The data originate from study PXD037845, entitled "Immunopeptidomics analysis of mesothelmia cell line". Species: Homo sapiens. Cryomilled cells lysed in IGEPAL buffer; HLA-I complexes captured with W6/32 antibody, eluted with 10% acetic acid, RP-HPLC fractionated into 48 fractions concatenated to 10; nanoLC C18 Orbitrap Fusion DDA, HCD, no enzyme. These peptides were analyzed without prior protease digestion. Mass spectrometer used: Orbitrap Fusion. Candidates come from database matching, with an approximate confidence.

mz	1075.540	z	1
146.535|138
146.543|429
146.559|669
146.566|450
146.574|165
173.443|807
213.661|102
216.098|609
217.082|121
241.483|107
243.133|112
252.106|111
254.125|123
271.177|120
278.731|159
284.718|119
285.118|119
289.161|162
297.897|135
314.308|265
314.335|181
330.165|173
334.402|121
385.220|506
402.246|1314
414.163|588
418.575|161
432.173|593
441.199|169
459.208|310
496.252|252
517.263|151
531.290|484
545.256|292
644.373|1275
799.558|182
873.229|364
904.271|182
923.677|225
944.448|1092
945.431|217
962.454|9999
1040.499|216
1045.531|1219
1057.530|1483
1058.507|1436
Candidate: SQSELENRL (high)
Elemental formula: C43H74N14O18; Intensity explained: 35%; Bonds covered: 5 of 8; Source protein: Golgin subfamily A member 5 (GOLGA5, Q8TBA6); Protein positions: 583-591; Measured neutral mass: 1074.533 Da; Order not fixed by the main ion series: S1-Q2, S3-E4, N7-R8
Explained peaks: parent-H2O at 1057.530; parent-NH3 at 1058.507; y3 at 402.246; y5 at 644.373; b8 at 944.448; b2 at 216.098; b4 at 432.173; b4-H2O at 414.163; y4 at 531.290; int. SELE at 459.208; b5 at 545.256; int. SEL at 330.165; a5 at 517.263